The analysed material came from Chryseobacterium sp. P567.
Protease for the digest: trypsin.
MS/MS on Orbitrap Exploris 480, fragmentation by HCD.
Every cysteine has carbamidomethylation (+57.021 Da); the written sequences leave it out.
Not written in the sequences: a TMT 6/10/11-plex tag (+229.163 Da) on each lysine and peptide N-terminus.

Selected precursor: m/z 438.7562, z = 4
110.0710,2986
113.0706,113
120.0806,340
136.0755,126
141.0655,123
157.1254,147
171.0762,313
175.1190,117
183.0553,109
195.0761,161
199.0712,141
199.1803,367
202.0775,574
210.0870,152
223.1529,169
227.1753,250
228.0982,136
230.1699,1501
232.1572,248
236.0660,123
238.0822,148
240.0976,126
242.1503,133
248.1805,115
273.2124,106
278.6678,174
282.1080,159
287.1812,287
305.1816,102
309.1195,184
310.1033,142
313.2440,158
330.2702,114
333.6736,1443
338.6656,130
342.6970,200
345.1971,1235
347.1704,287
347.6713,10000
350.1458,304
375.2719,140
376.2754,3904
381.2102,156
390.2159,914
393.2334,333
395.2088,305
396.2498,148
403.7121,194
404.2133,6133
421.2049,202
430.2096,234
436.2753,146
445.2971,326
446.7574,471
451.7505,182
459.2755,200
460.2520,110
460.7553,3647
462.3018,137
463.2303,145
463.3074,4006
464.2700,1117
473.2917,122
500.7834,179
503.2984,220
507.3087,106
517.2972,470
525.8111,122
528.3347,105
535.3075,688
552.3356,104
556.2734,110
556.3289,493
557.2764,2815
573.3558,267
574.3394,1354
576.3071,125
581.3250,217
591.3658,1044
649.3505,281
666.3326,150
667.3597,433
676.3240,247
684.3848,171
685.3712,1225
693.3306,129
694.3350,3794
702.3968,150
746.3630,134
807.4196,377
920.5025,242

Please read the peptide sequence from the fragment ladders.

With a charge of 4+, the precursor at m/z 438.7562 amounts to 1750.996 Da as a neutral molecule.

The y series goes from the C-terminus, and its starting value is water plus a proton (19.018):
y1 376.2754: +357.2576 = K(+229.16)
y2 463.3074: +87.0320 = S
y3 591.3658: +128.0584 = Q
The whole peptide (MH+) lies 1160.64 above the last y ion, matching a gap, not read here

b series, N-terminal residue first, counted from a proton (1.007):
b1 345.1971: +344.1898 = D with the terminal +229.16
b3 557.2764: +212.0793 = a gap consistent with D + P
b4 694.3350: +137.0586 = H
b5 807.4196: +113.0846 = L/I
b6 920.5025: +113.0829 = L/I

Across the two ladders, b 920.5025 to the complement of y 591.3658: 241.14 = a gap consistent with L/I + Q

These steps get as far as D(212.0793 Da)HLL(241.14 Da)QSK, leaving the gaps open. Mass does not tell L from I, so L stands for either.

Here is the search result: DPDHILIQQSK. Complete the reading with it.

The gap of 212.0793 is PD, calculated 212.080.
The gap of 241.14 is IQ, calculated 241.143.
The whole peptide comes to 1750.998 Da, against 1750.996 measured.

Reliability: 99%
Peak labels: 110.0710 H immonium | 199.1803 internal-IL-CO | 223.1529 y2-H2O^2 | 227.1753 internal-IL | 230.1699 whole tag | 232.1572 y2^2 | 242.1503 internal-IQ | 287.1812 y3-H2O^2 | 338.6656 b4-H2O^2 | 345.1971 b1 | 347.6713 b4^2 | 350.1458 internal-PDH | 376.2754 y1 | 395.2088 b5-H2O^2 | 404.2133 b5^2 | 445.2971 y2-H2O | 451.7505 b6-H2O^2 | 460.7553 b6^2 | 463.2303 internal-PDHI | 463.3074 y2 | 517.2972 b7^2 | 557.2764 b3 | 573.3558 y3-H2O | 574.3394 y3-NH3 | 581.3250 b8^2 | 591.3658 y3 | 676.3240 b4-H2O | 694.3350 b4 | 702.3968 y4-NH3 | 807.4196 b5 | 920.5025 b6